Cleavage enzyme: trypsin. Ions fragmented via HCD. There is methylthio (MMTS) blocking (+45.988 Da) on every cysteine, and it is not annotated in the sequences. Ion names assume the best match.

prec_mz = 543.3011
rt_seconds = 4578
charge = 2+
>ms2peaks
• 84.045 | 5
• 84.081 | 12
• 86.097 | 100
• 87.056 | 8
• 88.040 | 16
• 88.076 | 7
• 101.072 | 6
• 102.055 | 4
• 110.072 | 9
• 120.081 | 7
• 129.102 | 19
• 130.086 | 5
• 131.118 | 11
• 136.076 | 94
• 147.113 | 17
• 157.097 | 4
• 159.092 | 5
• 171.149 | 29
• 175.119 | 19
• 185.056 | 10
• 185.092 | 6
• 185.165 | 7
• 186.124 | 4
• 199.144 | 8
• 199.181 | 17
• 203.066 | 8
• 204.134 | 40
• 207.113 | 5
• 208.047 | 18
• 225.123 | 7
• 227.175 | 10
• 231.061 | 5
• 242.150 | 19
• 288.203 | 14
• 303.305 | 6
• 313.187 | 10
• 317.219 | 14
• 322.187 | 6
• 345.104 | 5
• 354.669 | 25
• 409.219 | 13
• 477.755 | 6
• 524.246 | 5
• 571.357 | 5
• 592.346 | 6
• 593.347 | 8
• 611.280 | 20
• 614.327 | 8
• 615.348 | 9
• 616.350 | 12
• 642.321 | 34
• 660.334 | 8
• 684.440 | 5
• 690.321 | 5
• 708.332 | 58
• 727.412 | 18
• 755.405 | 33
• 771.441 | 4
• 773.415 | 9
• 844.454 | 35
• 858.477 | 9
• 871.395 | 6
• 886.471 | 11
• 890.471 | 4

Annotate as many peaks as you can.
imm(E-H2O) 84.045, imm(L/I) 86.097, imm(D) 88.040, imm(Q) 101.072, imm(E) 102.055, y1 175.119, b2-NH3 225.123, b2 242.150, y2 288.203, b3 313.187, y8-H2O++ 477.755, y5-H2O 642.321, y5 660.334, y6-H2O 755.405, y6 773.415, y7 844.454

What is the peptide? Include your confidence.
IQALQEDLR
Reliability: confident
Likely interfering peptide: ERPTSAIYPSDSFR/3 at m/z 542.60, with y2 322.187, y3 409.219, y4 524.246, y5 611.280, y6 708.332, y7 871.395